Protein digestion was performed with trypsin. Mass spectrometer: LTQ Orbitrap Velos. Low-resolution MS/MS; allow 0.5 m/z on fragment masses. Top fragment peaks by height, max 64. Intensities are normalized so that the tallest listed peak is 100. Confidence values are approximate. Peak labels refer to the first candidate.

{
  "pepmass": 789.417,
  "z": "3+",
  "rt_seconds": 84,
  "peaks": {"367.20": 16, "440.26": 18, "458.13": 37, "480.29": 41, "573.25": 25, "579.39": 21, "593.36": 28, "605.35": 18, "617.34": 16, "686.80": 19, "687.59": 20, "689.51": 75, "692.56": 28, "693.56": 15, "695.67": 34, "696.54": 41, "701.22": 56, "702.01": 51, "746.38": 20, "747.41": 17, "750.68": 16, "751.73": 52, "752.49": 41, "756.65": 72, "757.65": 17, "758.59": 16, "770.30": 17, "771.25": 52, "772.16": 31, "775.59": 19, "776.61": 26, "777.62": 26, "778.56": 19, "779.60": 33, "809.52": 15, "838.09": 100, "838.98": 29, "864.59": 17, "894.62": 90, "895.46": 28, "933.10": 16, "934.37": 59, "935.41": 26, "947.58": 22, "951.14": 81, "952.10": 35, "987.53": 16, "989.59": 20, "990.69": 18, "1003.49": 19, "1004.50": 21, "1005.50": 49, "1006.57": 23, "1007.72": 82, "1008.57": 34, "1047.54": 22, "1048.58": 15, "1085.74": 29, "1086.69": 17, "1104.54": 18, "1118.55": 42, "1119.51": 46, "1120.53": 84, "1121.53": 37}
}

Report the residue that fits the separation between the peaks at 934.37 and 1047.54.
The step is 113.17; leucine or isoleucine (L/I) has residue mass 113.08 and matches it.

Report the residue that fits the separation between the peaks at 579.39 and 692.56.
A residue mass of 113.08, that of leucine or isoleucine (L/I), matches the observed gap of 113.17.

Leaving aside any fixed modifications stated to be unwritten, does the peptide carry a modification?
None to report.

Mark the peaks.
579.39 b6; 617.34 y5; 692.56 b7; 693.56 b7 13C; 701.22 y12^2; 746.38 y6; 751.73 y13^2; 756.65 y21^3; 775.59 b8-H2O; 838.09 y15^2; 864.59 b9; 894.62 y16^2; 934.37 y8; 935.41 y8 13C; 947.58 b10-H2O; 951.14 y17^2; 987.53 b19^2; 1007.72 y18^2; 1047.54 y9; 1048.58 y9 13C; 1085.74 y20^2

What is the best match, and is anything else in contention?
VPGVLLLTATPEQLGMESHFAR
Est. probability: 99%
Other contenders: none found

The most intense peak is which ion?
Peak at m/z 838.09, assigned y15^2: the last 15 residues (TATPEQLGMESHFAR), charge 2+.